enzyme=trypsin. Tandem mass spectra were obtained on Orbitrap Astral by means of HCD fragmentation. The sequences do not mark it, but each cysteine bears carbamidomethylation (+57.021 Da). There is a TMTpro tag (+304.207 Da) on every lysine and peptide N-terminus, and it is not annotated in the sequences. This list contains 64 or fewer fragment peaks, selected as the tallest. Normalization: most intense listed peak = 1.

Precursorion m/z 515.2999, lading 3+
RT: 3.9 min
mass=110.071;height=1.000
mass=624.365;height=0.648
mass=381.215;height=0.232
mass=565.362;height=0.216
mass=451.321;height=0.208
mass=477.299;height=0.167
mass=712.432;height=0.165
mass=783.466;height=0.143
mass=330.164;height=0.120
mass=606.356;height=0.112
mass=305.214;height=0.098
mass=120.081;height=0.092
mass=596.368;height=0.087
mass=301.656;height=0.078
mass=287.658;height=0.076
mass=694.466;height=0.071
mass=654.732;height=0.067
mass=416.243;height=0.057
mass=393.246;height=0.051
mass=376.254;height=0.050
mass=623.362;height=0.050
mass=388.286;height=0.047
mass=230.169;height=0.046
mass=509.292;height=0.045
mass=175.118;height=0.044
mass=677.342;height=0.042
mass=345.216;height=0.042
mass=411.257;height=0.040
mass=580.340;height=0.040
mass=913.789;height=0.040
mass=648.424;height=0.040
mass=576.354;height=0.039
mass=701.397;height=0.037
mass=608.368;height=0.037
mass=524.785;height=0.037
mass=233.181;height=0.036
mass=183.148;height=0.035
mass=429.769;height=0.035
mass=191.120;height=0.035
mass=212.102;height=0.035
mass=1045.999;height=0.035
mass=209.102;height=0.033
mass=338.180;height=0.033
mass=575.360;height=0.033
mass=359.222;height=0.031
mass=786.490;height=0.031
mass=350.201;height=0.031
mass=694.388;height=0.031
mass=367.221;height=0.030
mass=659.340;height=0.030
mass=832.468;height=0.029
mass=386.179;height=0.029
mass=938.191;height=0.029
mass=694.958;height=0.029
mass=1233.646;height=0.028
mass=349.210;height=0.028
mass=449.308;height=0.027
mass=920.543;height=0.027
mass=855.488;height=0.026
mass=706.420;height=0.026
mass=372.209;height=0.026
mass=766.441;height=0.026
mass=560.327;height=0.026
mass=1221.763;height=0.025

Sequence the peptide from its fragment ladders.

The precursor at m/z 515.2999 with charge 3+ has a neutral mass of 1542.878 Da.

y ladder (C-terminus first), start = water + proton (19.018):
y1 451.321: +432.303 = K(+304.21)
y2 565.362: +114.041 = N
y3 712.432: +147.070 = F
y4 783.466: +71.034 = A
y5 920.543: +137.077 = H
From: last y ion; to: whole peptide (MH+); difference: 623.34 = residues left unassigned

b ions in order from the N-terminus, measured from a proton (1.007):
b1 376.254: +375.247 = A with the terminal +304.21
b2 477.299: +101.045 = T
b3 624.365: +147.066 = F
b5 832.468: +208.103 = perhaps A + H (order unknown)
(MH+ - H2O) less the final b ion: 693.41 = residues left unassigned

matched_peptide = ATFHAFNK; calculated_mass = 1542.880 Da.

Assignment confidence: firm
Identified fragments:
m/z 451.321: y1
m/z 565.362: y2
m/z 712.432: y3
m/z 783.466: y4
m/z 920.543: y5
m/z 376.254: b1
m/z 477.299: b2
m/z 624.365: b3
m/z 381.215: b4^2+
m/z 832.468: b5
m/z 766.441: y4-NH3
m/z 606.356: b3-H2O
m/z 372.209: b4-H2O^2+
m/z 449.308: a2
m/z 596.368: a3
m/z 509.292: prec-H2O^3+
m/z 209.102: internal HA
m/z 386.179: internal TFH
m/z 110.071: immonium H
m/z 120.081: immonium F
m/z 305.214: whole tag